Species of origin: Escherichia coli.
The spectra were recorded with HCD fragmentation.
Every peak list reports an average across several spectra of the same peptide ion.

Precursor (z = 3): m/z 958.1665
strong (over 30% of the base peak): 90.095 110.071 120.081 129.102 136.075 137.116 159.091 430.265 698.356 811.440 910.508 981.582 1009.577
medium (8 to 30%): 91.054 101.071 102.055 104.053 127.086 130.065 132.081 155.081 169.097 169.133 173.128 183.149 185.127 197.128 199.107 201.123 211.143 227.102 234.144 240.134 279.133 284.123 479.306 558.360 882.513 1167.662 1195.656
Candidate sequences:
1. RLQNADLVVWVGPEMEAFMQKPVSK - 90%
Molecular formula: C129H206N34O36S2
Calculated mass: 2871.4775 Da
From protein: High-affinity zinc uptake system protein ZnuA (znuA, P39172)
Assignments: {"immonium Q": 101.071, "immonium E": 102.055, "immonium M": 104.053, "immonium F": 120.081, "b2-NH3++": 127.086, "y1-H2O+": 129.102, "int GP": 155.081, "immonium W": 159.091, "int PV-CO": 169.133, "int PV": 197.128, "int PE-CO": 199.107, "int PE": 227.102, "y2+": 234.144, "int GPE": 284.123, "y4+": 430.265, "y5+": 558.360, "b6+": 698.356, "b7+": 811.440, "a8+": 882.513, "b8+": 910.508, "a9+": 981.582, "b9+": 1009.577, "a10+": 1167.662, "b10+": 1195.656}